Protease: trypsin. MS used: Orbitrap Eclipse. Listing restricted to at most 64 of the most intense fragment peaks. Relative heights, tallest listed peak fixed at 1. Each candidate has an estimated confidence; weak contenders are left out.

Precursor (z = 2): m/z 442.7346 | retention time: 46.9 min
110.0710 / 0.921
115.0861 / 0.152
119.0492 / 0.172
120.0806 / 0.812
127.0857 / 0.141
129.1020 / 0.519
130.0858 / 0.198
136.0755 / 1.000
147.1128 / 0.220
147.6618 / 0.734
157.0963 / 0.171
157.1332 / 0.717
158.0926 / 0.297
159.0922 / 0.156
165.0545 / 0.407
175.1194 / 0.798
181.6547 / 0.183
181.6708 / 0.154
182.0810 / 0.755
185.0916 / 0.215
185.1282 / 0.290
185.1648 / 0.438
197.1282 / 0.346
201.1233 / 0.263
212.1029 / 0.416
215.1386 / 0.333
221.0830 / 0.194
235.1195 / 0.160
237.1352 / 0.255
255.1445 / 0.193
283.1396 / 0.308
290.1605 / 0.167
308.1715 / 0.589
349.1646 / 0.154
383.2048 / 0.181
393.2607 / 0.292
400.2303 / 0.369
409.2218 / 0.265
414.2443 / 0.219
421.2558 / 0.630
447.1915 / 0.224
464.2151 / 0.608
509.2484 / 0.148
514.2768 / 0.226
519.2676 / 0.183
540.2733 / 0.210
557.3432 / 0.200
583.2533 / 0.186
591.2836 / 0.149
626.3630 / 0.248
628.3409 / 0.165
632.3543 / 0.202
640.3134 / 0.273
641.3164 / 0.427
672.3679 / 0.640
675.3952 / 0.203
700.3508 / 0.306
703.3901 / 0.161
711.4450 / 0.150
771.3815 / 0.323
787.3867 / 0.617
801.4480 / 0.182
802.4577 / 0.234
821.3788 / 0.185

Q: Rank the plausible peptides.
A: {"LAVHPNAY": 0.95}

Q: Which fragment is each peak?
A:
136.08	Y immonium
110.07	H immonium
182.08	y1
157.13	a2
421.26	b4
464.22	y4
308.17	b6-17^2
771.38	y7
283.14	int(PNA)
700.35	y6
393.26	a4
185.13	b2
447.19	y4-17
675.40	a7
632.35	b6
703.39	b7
349.16	int(HPN)

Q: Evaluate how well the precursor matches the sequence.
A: m/z (calc) = 442.7349; error = -0.6 ppm.